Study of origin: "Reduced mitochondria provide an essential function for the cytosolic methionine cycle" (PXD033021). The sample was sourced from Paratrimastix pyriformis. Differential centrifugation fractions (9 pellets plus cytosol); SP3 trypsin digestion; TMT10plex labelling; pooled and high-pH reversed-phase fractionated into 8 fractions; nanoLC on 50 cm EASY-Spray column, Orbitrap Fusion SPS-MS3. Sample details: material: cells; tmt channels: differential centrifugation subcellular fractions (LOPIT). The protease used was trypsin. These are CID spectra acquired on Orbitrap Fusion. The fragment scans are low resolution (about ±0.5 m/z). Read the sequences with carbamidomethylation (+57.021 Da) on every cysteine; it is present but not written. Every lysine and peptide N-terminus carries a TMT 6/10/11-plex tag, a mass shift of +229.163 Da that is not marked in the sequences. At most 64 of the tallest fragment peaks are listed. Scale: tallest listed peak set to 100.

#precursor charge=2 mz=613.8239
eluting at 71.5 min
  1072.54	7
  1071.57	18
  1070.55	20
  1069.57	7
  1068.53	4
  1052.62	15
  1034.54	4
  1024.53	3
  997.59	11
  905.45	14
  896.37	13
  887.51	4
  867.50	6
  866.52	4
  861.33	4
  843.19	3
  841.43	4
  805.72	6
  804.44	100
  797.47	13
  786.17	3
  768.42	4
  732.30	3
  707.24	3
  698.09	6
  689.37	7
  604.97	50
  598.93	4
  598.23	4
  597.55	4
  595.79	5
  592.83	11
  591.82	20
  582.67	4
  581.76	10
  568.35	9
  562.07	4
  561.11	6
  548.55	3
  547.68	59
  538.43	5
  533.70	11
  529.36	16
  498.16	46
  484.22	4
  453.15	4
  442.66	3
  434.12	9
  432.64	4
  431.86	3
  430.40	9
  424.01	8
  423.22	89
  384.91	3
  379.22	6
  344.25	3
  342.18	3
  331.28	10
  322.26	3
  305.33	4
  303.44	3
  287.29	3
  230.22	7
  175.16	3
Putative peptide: TVVCDTFR
ID confidence: 99%
Could also be: nothing close
Formula: C50[13C]4H88N13[15N]O16S
Theoretical neutral mass: 1225.6328 Da
Precursor error: +0.4 ppm
Intensity explained: 49%
Bond coverage: 7 of 7
From protein: Glia maturation factor beta (PAPYR_7412, A0ABQ8UG72)
Protein positions: 108-115
Protein's organism: Paratrimastix pyriformis
Neutral mass: 1225.633 Da
Labelled peaks: 175.16 y1; 322.26 y2; 331.28 b1; 423.22 y3; 430.40 b2; 529.36 b3; 538.43 y4; 604.97 parent-H2O²⁺; 689.37 b4; 797.47 y6; 804.44 b5; 887.51 b6-H2O; 896.37 y7; 905.45 b6; 1024.53 a7; 1034.54 b7-H2O; 1052.62 b7